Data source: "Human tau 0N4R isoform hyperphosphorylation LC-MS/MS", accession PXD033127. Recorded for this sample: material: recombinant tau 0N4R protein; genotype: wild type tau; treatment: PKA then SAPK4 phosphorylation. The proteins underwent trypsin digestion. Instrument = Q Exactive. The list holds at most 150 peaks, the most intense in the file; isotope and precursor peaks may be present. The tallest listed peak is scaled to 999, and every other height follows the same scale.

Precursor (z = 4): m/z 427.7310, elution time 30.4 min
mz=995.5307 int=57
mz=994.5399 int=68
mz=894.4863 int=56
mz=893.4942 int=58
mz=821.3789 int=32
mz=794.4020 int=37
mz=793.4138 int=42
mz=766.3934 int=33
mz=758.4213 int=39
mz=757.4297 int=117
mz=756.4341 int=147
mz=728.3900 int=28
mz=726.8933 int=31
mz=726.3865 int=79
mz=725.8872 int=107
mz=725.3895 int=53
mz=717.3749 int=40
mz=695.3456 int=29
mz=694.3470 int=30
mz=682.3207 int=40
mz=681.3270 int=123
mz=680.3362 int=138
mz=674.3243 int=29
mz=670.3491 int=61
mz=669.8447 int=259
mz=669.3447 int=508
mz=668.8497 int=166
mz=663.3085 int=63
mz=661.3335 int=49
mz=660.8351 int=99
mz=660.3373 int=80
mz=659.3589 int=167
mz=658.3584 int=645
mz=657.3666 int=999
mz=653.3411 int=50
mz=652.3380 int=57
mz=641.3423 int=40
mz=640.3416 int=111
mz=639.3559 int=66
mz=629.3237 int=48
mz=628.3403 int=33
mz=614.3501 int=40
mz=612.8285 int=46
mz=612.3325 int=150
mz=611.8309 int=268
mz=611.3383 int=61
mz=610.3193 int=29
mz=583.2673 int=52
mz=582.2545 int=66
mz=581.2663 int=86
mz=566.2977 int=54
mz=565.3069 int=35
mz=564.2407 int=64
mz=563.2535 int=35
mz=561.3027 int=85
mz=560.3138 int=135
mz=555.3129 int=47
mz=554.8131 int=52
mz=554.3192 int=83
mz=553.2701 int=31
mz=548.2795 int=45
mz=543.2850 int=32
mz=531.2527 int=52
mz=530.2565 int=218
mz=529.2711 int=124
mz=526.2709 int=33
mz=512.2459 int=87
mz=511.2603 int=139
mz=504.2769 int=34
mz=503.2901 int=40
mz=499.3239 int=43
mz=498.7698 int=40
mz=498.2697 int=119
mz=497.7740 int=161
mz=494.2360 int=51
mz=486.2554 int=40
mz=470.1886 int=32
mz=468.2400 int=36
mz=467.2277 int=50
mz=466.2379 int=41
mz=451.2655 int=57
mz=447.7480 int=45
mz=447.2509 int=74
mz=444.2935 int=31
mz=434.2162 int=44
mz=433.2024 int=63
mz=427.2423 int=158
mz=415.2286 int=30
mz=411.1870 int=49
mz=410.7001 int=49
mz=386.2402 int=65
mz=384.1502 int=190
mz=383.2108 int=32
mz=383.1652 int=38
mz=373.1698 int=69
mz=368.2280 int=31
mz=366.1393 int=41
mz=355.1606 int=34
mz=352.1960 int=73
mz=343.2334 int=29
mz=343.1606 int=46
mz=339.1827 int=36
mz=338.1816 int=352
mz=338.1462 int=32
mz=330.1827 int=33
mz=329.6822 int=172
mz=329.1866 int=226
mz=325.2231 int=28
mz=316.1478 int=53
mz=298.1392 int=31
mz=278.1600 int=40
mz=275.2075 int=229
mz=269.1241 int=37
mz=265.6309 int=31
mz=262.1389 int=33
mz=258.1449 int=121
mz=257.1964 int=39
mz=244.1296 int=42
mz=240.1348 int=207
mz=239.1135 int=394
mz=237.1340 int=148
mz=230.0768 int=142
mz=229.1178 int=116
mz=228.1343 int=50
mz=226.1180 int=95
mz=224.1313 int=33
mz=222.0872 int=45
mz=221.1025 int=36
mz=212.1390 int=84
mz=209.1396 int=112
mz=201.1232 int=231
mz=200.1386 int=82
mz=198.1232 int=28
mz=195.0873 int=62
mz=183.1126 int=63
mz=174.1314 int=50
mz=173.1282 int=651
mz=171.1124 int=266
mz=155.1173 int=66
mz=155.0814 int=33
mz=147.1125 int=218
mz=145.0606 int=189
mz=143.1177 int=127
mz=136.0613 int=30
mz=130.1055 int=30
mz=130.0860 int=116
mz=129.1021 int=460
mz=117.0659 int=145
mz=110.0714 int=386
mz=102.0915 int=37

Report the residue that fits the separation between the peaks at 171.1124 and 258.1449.
The spacing comes out at 87.0325. That corresponds to serine (S), residue mass 87.0320.

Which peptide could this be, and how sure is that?
IGSLDN[Deamidated]ITHVPGGGNKK, fairly confident

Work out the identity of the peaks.
657.3666 [y7]; 669.3447 [y13++]; 129.1021 [y1-H2O]; 110.0714 [imm(H)]; 338.1816 [internal THV]; 611.8309 [y12++]; 171.1124 [b2]; 669.8447 [y13++ isotope]; 275.2075 [y2]; 329.1866 [y7++]; 147.1125 [y1]; 240.1348 [b3-H2O]; 497.7740 [y10++]; 612.3325 [y12++ isotope]; 756.4341 [y8]; 511.2603 [internal PGGGNK]; 560.3138 [y6]; 143.1177 [a2]; 258.1449 [b3]; 130.0860 [y1-NH3]; 640.3416 [y7-NH3]; 725.8872 [y14++]; 660.8351 [y13-NH3++]; 554.3192 [y11++]; 660.3373 [b14++]; 726.3865 [y14++ isotope]; 447.2509 [y9++]; 352.1960 [internal ITH]; 373.1698 [internal GSLD]; 994.5399 [y10]; 670.3491 [y13++ 2nd isotope]; 893.4942 [y9]; 451.2655 [internal ITHV]; 316.1478 [internal SLD]; 583.2673 [b6-H2O]; 467.2277 [internal N[Deamidated]ITH]; 661.3335 [y13-NH3++ isotope]; 612.8285 [y12++ 2nd isotope]; 447.7480 [y9++ isotope]; 717.3749 [y14-NH3++]; 486.2554 [b5]; 503.2901 [y5]; 641.3423 [y7-NH3 isotope]; 257.1964 [y2-H2O]; 383.1652 [internal PGGGN]; 269.1241 [internal PGGG]; 339.1827 [internal THV isotope]; 468.2400 [b5-H2O]; 526.2709 [b10++]; 543.2850 [y6-NH3]; 726.8933 [y14++ 2nd isotope]; 298.1392 [internal SLD-H2O]; 130.1055 [y1-H2O isotope]

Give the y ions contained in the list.
y1, y2, y5, y6, y7, y8, y9, y10, y11, y12, y13 and y14.

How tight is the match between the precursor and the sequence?
-0.1 ppm, based on a calculated m/z of 427.7311.

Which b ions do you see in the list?
b2, b3, b5, b10 and b14.